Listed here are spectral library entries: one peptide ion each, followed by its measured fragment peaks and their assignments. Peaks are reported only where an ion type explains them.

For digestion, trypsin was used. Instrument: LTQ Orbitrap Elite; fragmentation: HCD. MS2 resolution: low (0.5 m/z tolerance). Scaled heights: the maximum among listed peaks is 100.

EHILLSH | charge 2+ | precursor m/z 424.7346
583.34 / 11 <y5 isotope>
582.41 / 38 <y5>
475.31 / 17 <b4-H2O>
469.31 / 45 <y4>
415.93 / 37 <p-H2O++>
380.22 / 34 <b3>
362.19 / 38 <b3-H2O>
360.33 / 36 <y6++>
356.19 / 32 <y3>
267.10 / 63 <b2>
249.09 / 100 <b2-H2O>
243.12 / 75 <y2>
239.12 / 18 <a2>
225.13 / 28 <y2-H2O>
156.04 / 96 <y1>
110.08 / 78 <immonium H>
102.11 / 13 <a1>
P(correct): 99%

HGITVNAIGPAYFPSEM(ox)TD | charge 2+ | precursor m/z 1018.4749
1342.77 / 37 <b13 isotope>
1341.80 / 48 <b13>
1324.83 / 9 <b13-NH3>
1313.79 / 8 <a13>
1230.61 / 15 <y11>
1195.73 / 23 <b12 isotope>
1194.82 / 32 <b12>
1031.63 / 12 <b11>
864.47 / 9 <b9 isotope>
863.48 / 24 <b9>
842.41 / 25 <y7>
824.41 / 9 <y7-H2O>
807.46 / 11 <b8 isotope>
806.47 / 63 <b8>
788.48 / 9 <b8-H2O>
778.49 / 29 <a8>
696.29 / 30 <y6 isotope>
695.20 / 100 <y6>
693.45 / 37 <b7>
678.21 / 9 <y6-H2O isotope>
677.23 / 18 <y6-H2O>
676.38 / 15 <b7-NH3>
675.43 / 14 <b7-H2O>
508.24 / 15 <b5>
382.16 / 12 <y3>
364.13 / 16 <y3-H2O>
308.22 / 10 <b3>
194.99 / 9 <b2>
P(correct): 99%

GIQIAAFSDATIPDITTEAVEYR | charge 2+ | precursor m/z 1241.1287
1999.95 / 3 <y18 isotope>
1999.01 / 5 <y18>
1927.98 / 5 <y17>
1781.91 / 13 <y16 isotope>
1781.02 / 14 <y16>
1694.98 / 6 <y15 isotope>
1693.85 / 7 <y15>
1578.77 / 8 <y14>
1508.86 / 9 <y13 isotope>
1507.84 / 15 <y13>
1407.77 / 12 <y12 isotope>
1406.70 / 13 <y12>
1294.69 / 65 <y11 isotope>
1293.73 / 100 <y11>
1082.63 / 7 <y9 isotope>
1081.66 / 9 <y9>
1057.58 / 6 <b11-H2O>
974.56 / 3 <b10>
968.57 / 9 <y8>
956.60 / 4 <b10-H2O>
867.39 / 4 <y7>
788.42 / 6 <b8>
766.38 / 3 <y6>
701.40 / 10 <b7>
638.38 / 3 <y5 isotope>
637.29 / 7 <y5>
555.31 / 3 <b6 isotope>
554.29 / 9 <b6>
526.36 / 4 <a6>
484.34 / 4 <b5 isotope>
483.31 / 10 <b5>
467.26 / 6 <y3>
412.29 / 6 <b4>
384.25 / 3 <a4>
338.26 / 11 <y2>
299.13 / 22 <b3>
175.18 / 3 <y1>
171.12 / 4 <b2>
P(correct): 99%

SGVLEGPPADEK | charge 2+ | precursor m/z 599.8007
956.56 / 21 <y9 isotope>
955.51 / 35 <y9>
843.53 / 19 <y8 isotope>
842.44 / 64 <y8>
824.35 / 11 <y8-H2O>
714.40 / 35 <y7 isotope>
713.40 / 100 <y7>
657.45 / 11 <y6 isotope>
656.40 / 45 <y6>
559.30 / 11 <y5>
556.53 / 8 <y11++>
525.30 / 9 <b6-H2O>
486.23 / 17 <b5>
478.29 / 11 <y9++>
468.28 / 7 <b5-H2O>
458.34 / 7 <a5>
391.24 / 5 <y3>
373.14 / 6 <y3-H2O>
357.24 / 20 <b4>
276.12 / 9 <y2>
258.13 / 5 <y2-H2O>
244.13 / 71 <b3>
130.02 / 6 <y1-NH3>
P(correct): 99%

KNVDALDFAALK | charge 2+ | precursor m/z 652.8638
1177.71 / 20 <y11 isotope>
1176.72 / 24 <y11>
1062.75 / 21 <y10>
1045.57 / 12 <b10>
974.49 / 15 <b9>
964.63 / 17 <y9 isotope>
963.59 / 27 <y9>
903.51 / 16 <b8>
848.64 / 20 <y8>
777.51 / 19 <y7>
549.35 / 25 <y5>
528.48 / 15 <b5>
457.26 / 13 <b4>
402.43 / 14 <y4>
331.24 / 14 <y3>
313.19 / 20 <y3-H2O>
260.11 / 49 <y2>
242.11 / 40 <y2-H2O>
226.13 / 23 <b2-NH3>
215.15 / 15 <a2>
147.04 / 39 <y1>
129.07 / 100 <y1-H2O>
120.07 / 19 <immonium F>
P(correct): 99%